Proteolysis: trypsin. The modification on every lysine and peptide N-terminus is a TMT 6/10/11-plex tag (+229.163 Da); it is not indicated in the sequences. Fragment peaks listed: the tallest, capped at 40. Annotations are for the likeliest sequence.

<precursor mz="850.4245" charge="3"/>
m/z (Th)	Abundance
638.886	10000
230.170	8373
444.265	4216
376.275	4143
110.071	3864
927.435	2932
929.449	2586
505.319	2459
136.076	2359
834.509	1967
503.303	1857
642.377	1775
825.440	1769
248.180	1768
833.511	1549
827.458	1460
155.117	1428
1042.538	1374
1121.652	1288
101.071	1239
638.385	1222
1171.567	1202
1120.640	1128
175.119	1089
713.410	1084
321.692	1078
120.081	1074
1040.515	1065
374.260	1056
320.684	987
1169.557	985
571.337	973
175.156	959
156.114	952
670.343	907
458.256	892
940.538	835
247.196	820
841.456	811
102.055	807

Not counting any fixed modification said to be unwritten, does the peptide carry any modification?
Yes, list oxidation on M11.

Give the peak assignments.
ion	m/z
Q immonium	101.071
E immonium	102.055
H immonium	110.071
Y immonium	136.076
tag ion	230.170
y_3²⁺	321.692
y_1	376.275
b_2	458.256
y_2	505.319
b_3	571.337
y_3	642.377
y_4	713.410
y_5	827.458
b_7	929.449
y_6	940.538
b_8	1042.538
b_9	1171.567

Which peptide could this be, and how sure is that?
1. NNIGADDIEQM[Oxidation]YLNAHEK	90%